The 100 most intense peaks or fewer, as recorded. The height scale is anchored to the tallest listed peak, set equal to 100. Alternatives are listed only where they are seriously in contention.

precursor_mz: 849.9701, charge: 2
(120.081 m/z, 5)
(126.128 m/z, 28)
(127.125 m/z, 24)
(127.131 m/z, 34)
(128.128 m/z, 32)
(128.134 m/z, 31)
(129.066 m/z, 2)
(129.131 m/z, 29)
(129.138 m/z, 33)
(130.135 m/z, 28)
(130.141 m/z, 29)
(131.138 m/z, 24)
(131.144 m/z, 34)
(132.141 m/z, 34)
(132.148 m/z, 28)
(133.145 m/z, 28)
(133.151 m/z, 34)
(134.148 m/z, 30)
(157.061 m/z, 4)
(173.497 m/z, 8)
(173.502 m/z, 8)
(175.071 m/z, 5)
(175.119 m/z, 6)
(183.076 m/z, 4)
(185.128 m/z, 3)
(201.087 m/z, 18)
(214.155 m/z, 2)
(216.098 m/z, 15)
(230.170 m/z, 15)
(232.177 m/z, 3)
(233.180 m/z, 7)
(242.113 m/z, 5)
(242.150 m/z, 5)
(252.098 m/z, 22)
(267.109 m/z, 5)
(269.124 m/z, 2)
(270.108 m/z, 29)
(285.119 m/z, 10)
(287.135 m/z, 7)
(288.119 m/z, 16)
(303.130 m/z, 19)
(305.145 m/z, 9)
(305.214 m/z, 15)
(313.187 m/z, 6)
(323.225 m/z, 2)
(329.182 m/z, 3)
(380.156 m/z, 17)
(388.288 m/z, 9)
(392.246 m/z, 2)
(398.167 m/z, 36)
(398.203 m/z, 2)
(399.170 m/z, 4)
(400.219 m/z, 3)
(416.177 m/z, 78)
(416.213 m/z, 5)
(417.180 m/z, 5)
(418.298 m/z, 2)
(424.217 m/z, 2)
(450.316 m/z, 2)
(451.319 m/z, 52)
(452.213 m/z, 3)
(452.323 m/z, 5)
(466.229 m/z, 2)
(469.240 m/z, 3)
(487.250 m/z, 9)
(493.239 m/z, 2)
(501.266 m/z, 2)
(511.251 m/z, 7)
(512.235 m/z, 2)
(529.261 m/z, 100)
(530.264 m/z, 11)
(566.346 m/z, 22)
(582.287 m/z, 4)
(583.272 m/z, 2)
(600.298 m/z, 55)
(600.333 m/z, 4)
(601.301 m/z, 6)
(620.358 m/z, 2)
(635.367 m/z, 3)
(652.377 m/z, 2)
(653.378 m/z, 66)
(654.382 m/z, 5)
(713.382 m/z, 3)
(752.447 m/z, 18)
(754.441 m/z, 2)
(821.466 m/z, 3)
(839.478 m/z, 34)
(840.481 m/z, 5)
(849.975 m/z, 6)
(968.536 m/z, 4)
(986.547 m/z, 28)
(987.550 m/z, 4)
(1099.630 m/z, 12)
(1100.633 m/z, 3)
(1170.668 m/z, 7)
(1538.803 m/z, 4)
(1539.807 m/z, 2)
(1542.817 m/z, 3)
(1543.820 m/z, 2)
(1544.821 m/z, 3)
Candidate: (+42.01)-ASSQLALFSVSDK(+304.21) (prob. 90%)
Modified residues: acetylation on the N-terminus and a TMTpro tag on K13
Calculated monoisotopic mass: 1697.9161 Da
Backbone bonds with an ion: 11 of 12
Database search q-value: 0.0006
Observed mass: 1697.926 Da
Stretches of unproven order: A1-S2
What each peak is: 120.081 [Imm-F], 126.128 [reporter], 127.125 [reporter], 127.131 [reporter], 128.128 [reporter], 128.134 [reporter], 129.131 [reporter], 129.138 [reporter], 130.135 [reporter], 130.141 [reporter], 131.138 [reporter], 131.144 [reporter], 132.141 [reporter], 132.148 [reporter], 133.145 [reporter], 133.151 [reporter], 134.148 [reporter], 157.061 [int(SS-H2O)], 175.071 [int(SS)], 183.076 [b(2)-H2O], 185.128 [int(LA)], 201.087 [b(2)], 214.155 [int(QL-CO)], 216.098 [int(SQ)], 242.150 [int(QL)], 270.108 [b(3)-H2O], 285.119 [int(SSQ-H2O)], 288.119 [b(3)], 303.130 [int(SSQ)], 305.214 [cleaved tag], 313.187 [int(QLA)], 329.182 [int(SQL)], 398.167 [b(4)-H2O], 399.170 [b(4)-H2O+i], 400.219 [int(SQLA)], 416.177 [b(4)], 416.213 [int(SSQL)], 417.180 [b(4)+i], 451.319 [y(1)], 452.323 [y(1)+i], 501.266 [a(5)], 511.251 [b(5)-H2O], 512.235 [b(5)-NH3], 529.261 [b(5)], 530.264 [b(5)+i], 566.346 [y(2)], 582.287 [b(6)-H2O], 583.272 [b(6)-NH3], 600.298 [b(6)], 601.301 [b(6)+i], 635.367 [y(3)-H2O], 653.378 [y(3)], 654.382 [y(3)+i], 713.382 [b(7)], 752.447 [y(4)], 821.466 [y(5)-H2O], 839.478 [y(5)], 840.481 [y(5)+i], 968.536 [y(6)-H2O], 986.547 [y(6)], 987.550 [y(6)+i], 1099.630 [y(7)], 1100.633 [y(7)+i], 1170.668 [y(8)]

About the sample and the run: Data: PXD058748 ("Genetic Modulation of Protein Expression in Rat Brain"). The sample analysed here came from Rattus norvegicus. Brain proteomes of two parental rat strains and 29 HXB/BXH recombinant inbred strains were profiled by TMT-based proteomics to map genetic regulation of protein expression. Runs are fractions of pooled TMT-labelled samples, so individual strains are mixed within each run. Proteolytic enzyme: trypsin. Instrument = Orbitrap Fusion; fragmentation = HCD.